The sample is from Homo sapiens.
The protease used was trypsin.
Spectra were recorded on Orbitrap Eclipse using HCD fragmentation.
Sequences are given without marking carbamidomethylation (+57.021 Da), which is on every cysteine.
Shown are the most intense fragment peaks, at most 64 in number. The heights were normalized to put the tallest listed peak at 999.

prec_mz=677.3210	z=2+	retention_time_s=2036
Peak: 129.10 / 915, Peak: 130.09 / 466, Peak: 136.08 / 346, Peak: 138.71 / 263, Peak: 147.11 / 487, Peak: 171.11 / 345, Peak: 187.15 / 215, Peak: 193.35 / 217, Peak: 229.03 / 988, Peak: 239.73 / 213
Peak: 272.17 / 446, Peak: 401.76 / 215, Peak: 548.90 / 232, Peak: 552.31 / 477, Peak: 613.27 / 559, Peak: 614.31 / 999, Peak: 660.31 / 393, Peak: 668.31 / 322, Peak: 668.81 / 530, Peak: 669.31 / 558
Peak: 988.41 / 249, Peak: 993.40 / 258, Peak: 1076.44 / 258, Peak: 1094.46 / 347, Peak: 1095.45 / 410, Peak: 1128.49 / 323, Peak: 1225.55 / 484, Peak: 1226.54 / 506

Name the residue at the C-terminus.
Lysine [K].

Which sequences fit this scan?
- KPCESDFETIK (0.99)

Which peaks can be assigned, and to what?
ion	m/z
y1-H2O	129.10
y1-NH3	130.09
y1	147.11
y10(2+)	613.27
precursor-H2O(2+)	668.31
precursor-NH3(2+)	668.81
precursor-NH3(2+) iso1	669.31
b8	993.40
b9-H2O	1076.44
b9	1094.46
y9	1128.49
y10	1225.55

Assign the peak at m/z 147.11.
The peak at m/z 147.11 is the ion y1, which here means the last residue (K), charge 1+.

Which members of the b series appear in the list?
b8 and b9.